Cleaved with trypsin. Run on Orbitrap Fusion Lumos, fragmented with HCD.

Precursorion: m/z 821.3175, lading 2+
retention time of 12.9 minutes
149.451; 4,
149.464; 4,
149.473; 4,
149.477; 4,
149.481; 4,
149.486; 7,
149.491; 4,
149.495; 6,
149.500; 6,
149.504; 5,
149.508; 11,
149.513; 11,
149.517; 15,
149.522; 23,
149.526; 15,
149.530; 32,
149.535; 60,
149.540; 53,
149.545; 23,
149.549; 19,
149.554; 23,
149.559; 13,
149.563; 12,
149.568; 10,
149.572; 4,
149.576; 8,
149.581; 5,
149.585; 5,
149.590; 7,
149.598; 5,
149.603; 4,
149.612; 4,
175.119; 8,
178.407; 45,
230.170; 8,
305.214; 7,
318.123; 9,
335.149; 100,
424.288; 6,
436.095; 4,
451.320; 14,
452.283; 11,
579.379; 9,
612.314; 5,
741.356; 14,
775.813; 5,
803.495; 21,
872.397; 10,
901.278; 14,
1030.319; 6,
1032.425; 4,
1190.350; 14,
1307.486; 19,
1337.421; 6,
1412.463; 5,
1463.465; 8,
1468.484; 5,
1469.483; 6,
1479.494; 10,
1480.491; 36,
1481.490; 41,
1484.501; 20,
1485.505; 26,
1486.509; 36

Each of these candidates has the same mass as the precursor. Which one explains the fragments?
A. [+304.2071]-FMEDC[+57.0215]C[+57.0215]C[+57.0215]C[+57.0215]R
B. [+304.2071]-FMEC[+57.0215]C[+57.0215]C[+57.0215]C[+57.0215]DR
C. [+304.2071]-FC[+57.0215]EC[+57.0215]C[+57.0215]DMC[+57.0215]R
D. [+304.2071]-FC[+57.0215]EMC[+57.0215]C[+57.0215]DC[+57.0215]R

Option D. Matching the b and y ions to the spectrum gives 5 for A, 5 for B, 9 for C and 11 for D.

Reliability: 0.99
Fragment ions: y1 (175.119); y2 (335.149); y6 (901.278); y7 (1030.319); y8 (1190.350); b1 (452.283); b2 (612.314); b3 (741.356); b4 (872.397); b5 (1032.425); b7 (1307.486); y2-NH3 (318.123); a1 (424.288); C[+57.0215]C[+57.0215]D internal (436.095); cleaved tag (305.214)